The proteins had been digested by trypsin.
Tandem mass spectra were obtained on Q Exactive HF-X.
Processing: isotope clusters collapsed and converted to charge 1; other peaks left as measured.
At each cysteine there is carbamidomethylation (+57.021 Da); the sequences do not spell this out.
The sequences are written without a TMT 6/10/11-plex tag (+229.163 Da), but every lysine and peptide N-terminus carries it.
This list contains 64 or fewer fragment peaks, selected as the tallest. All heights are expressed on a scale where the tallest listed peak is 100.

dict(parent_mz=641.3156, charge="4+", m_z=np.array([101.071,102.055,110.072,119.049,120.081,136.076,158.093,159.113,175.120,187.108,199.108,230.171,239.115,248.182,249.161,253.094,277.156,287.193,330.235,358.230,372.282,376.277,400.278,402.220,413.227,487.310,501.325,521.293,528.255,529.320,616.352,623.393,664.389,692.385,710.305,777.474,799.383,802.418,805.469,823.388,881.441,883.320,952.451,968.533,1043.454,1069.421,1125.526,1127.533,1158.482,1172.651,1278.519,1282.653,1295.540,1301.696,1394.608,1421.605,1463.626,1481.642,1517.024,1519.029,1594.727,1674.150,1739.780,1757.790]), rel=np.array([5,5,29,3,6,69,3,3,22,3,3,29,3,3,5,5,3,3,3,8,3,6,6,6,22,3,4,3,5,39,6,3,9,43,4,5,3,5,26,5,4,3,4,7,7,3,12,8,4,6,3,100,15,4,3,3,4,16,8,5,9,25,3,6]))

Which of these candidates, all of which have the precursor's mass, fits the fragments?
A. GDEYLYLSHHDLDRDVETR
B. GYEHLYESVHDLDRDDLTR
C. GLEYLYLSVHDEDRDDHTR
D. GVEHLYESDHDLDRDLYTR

Answer: C

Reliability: 99%
Explained peaks:
| m/z | ion |
|---|---|
| 102.055 | imm. E |
| 110.072 | imm. H |
| 136.076 | imm. Y |
| 158.093 | y1-17 |
| 159.113 | internal SV-28 |
| 175.120 | y1 |
| 187.108 | internal SV |
| 230.171 | intact tag |
| 239.115 | internal HT |
| 249.161 | internal YL-28 |
| 253.094 | internal HD |
| 277.156 | internal YL |
| 287.193 | b1 |
| 372.282 | a2 |
| 400.278 | b2 |
| 413.227 | y3 |
| 501.325 | a3 |
| 528.255 | y4 |
| 529.320 | b3 |
| 664.389 | a4 |
| 692.385 | b4 |
| 777.474 | a5 |
| 799.383 | y6 |
| 805.469 | b5 |
| 968.533 | b6 |
| 1043.454 | y8 |
| 1158.482 | y9 |
| 1278.519 | y10-17 |
| 1295.540 | y10 |
| 1394.608 | y11 |
| 1463.626 | y12-18 |
| 1481.642 | y12 |
| 1594.727 | y13 |
| 1739.780 | y14-18 |
| 1757.790 | y14 |